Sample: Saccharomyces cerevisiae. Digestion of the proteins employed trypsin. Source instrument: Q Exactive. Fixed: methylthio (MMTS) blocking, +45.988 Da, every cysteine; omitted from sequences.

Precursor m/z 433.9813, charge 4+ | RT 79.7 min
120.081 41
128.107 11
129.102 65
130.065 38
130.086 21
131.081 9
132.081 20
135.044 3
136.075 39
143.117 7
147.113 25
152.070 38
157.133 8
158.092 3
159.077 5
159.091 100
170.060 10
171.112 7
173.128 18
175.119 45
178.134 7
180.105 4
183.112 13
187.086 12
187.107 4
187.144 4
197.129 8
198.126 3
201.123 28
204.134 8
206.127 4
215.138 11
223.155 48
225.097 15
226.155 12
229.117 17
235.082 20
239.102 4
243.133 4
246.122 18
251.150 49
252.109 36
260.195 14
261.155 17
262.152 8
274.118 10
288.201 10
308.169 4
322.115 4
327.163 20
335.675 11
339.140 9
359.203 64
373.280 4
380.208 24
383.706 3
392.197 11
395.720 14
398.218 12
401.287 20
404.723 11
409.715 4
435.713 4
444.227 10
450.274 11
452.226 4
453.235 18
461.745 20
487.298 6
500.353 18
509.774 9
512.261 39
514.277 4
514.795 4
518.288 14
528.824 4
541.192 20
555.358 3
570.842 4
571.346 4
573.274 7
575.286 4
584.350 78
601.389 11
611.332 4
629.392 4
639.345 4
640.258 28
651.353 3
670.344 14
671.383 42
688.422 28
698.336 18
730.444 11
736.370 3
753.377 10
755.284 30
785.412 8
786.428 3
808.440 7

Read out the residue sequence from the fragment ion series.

Since the precursor at m/z 433.9813 has charge 4+, its neutral mass is 1731.896 Da.

y series | from C-terminus | start H2O + H+ (19.018):
y1 175.119: +156.101 = R
y2 262.152: +87.033 = S
y3 359.203: +97.051 = P
y4 487.298: +128.095 = K
y5 584.350: +97.052 = P
y6 671.383: +87.033 = S
y7 808.440: +137.057 = H
Step from the final y ion to the whole peptide (MH+): 924.46 = unidentified residues

The b ladder begins at 1.007 (a proton) and is read from the N-terminus:
b2 251.150: +250.143 = a gap that may be H + L/I (this step gives no order)
b3 398.218: +147.068 = F
b4 512.261: +114.043 = N
b5 698.336: +186.075 = W

The complement of y 808.440 lies 227.13 from b 698.336: a gap that may be A + R, or L/I + N, or Q + V (this step gives no order)

That gives [gap 250.143]FNW[gap 227.13]HSPKPSR; these steps do not settle the rest.

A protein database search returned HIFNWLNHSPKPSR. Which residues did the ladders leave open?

HI weighs 250.143, for the gap of 250.143.
LN weighs 227.127, for the gap of 227.13.
The whole peptide comes to 1731.896 Da, against 1731.896 measured.

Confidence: 99%
Fragment ions:
y1	175.119
y2	262.152
y3	359.203
y3++	180.105
y4	487.298
y5	584.350
y6	671.383
y7	808.440
y7++	404.723
y8++	461.745
y8+++	308.169
y9++	518.288
y10++	611.332
b2	251.150
b3	398.218
b4	512.261
b5	698.336
b9++	575.286
y1-NH3	158.092
y7-H2O++	395.720
y8-NH3++	453.235
y9-NH3++	509.774
b3-H2O	380.208
a2	223.155
a5	670.344
internal-HS	225.097
internal-PK	226.155
internal-NH	252.109
internal-NHS	339.140
internal-LNHS	452.226
imm F	120.081
imm W	159.091